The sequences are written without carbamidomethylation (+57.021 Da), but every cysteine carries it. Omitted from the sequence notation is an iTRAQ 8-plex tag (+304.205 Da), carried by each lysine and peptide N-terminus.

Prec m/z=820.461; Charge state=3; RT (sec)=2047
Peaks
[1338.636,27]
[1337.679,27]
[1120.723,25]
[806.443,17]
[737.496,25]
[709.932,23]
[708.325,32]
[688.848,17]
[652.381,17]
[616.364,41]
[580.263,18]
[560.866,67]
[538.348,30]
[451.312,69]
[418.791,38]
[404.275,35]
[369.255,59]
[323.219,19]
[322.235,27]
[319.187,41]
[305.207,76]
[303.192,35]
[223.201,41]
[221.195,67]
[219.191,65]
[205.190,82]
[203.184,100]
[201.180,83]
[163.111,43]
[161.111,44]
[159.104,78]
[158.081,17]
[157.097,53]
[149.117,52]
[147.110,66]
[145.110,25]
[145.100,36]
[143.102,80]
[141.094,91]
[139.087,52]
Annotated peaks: 451.312 y1; 737.496 b1; 369.255 b1++; 418.791 b2++; 1120.723 b5; 560.866 b5++; 709.932 b8++
Proposed peptides:
- KVLGNPSNEEM[Oxidation]NAK [0.90]
PTMs: oxidation on M11
Elemental formula: C84[13C]21H179N28[15N]3O33S
Calculated mass: 2458.3618 Da
Intensity explained: 17%
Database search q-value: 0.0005
Neutral mass: 2458.361 Da
Order not fixed by the main ion series: L3-N5, P6-N8, E9-A13

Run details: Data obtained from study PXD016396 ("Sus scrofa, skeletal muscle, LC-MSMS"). The sample comes from Sus scrofa domesticus. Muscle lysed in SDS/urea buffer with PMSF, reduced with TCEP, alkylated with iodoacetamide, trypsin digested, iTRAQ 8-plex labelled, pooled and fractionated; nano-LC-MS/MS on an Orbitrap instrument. Recorded for this sample: run type: fraction series; strain: Duroc x Landrace x Large White crossbred; material: longissimus dorsi skeletal muscle; multiplexed diets: control (1.31% lysine), lysine deficiency (0.83% lysine), lysine rescue, pooled reference; fraction: 10. Proteins were proteolysed with trypsin. Peptides were fragmented with HCD and the spectra were recorded on Orbitrap Fusion.